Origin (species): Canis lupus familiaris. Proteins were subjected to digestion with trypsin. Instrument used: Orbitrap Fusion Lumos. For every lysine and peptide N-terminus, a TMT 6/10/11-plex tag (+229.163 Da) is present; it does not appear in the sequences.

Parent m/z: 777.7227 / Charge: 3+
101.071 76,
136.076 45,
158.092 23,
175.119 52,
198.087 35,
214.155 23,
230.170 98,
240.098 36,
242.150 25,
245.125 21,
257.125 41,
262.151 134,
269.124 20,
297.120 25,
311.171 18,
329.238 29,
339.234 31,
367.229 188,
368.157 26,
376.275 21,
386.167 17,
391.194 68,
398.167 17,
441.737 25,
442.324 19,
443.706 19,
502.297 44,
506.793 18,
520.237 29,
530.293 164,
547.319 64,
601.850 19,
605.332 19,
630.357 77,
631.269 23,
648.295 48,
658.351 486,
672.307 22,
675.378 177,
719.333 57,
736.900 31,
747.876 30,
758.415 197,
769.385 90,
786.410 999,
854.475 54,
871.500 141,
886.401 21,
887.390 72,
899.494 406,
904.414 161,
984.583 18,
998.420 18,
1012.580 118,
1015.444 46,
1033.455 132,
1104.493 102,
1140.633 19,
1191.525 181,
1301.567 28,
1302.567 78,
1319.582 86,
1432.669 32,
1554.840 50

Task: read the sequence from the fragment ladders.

Given a precursor m/z of 777.7227 and a charge of 3+, the neutral mass equals 2330.146 Da.

y series from the C-terminal end, starting value H2O + H+ (19.018):
y1 175.119: +156.101 = R
y2 262.151: +87.032 = S
y3 391.194: +129.043 = E
y4 520.237: +129.043 = E
y5 648.295: +128.058 = Q
y6 719.333: +71.038 = A
y8 904.414: +185.081 = a gap that fits A + N, or G + Q (order open)
y9 1033.455: +129.041 = E
y10 1104.493: +71.038 = A
y11 1191.525: +87.032 = S
y12 1319.582: +128.057 = Q
y13 1432.669: +113.087 = L/I
What remains between the final y ion and the whole peptide (MH+)? 898.48 = an open gap

Reading from the N-terminal end, the b series starts at a proton (1.007):
b1 367.229: +366.222 = H with the terminal +229.16
b2 530.293: +163.064 = Y
b3 658.351: +128.058 = Q
b4 786.410: +128.059 = Q
b5 899.494: +113.084 = L/I
b6 1012.580: +113.086 = L/I
b7 1140.633: +128.053 = Q

Combined: HYQQLLQSAE<gap 185.081>AQEESR. These steps give only the mass of each gap. L = Leu or Ile.

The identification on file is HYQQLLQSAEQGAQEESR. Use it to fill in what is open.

Gap 185.081 -> QG (185.080)
Peptide mass: 2330.145 Da (calculated).

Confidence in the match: high, 99%
Annotation:
b4 786.410
b3 658.351
b5 899.494
a4 758.415
b1 367.229
y11 1191.525
b2 530.293
y8 904.414
a5 871.500
y2 262.151
y9 1033.455
b6 1012.580
y10 1104.493
tag ion 230.170
b4-NH3 769.385
y12 1319.582
y12-NH3 1302.567
a3 630.357
Imm-Q 101.071
y8-NH3 887.390
y3 391.194
y6 719.333
y1 175.119
y5 648.295
y9-H2O 1015.444
Imm-Y 136.076
a2 502.297
int. QQ 257.125
y13 1432.669
a1 339.234
y4 520.237
y12-H2O 1301.567
int. QL 242.150
b5-NH3^2 441.737
y5-NH3 631.269
int. QL-CO 214.155
y1-NH3 158.092
y2-NH3 245.125
y8-H2O 886.401
y8-H2O^2 443.706
b7 1140.633
b8-H2O^2 605.332
b6^2 506.793
a6 984.583
int. AEQG 386.167